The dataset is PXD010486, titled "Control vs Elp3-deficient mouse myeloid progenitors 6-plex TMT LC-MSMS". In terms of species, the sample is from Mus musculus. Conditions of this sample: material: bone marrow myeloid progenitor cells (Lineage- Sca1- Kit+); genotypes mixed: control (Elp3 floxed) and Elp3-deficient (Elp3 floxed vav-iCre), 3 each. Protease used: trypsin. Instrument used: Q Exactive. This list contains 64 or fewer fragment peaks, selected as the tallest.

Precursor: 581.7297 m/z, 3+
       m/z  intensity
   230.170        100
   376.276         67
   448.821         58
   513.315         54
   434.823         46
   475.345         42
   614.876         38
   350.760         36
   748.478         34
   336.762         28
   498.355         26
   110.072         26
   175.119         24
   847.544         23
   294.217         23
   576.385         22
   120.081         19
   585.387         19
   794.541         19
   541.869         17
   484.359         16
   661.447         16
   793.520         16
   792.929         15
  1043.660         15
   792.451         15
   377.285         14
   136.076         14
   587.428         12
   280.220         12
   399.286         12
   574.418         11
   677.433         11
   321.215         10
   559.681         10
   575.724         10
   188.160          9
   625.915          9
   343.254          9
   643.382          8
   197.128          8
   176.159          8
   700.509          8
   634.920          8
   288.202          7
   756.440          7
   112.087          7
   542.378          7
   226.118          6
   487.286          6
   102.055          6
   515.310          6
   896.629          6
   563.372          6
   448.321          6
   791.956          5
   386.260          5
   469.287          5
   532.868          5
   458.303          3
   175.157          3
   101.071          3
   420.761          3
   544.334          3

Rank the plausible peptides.
1. (+229.16)-K(+229.16)LPVVSSVVK(+229.16), probability 99%

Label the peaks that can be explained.
197.128 int. PV, 230.170 cleaved tag, 294.217 b1++, 350.760 b2++, 376.276 y1+, 399.286 b3++, 448.821 b4++, 475.345 y2+, 498.355 b5++, 532.868 b6-H2O++, 541.869 b6++, 574.418 y3+, 575.724 parent-H2O+++, 576.385 b7-H2O++, 585.387 b7++, 587.428 b1+, 625.915 b8-H2O++, 634.920 b8++, 661.447 y4+, 700.509 b2+, 748.478 y5+, 847.544 y6+, 896.629 b4+, 1043.660 y8+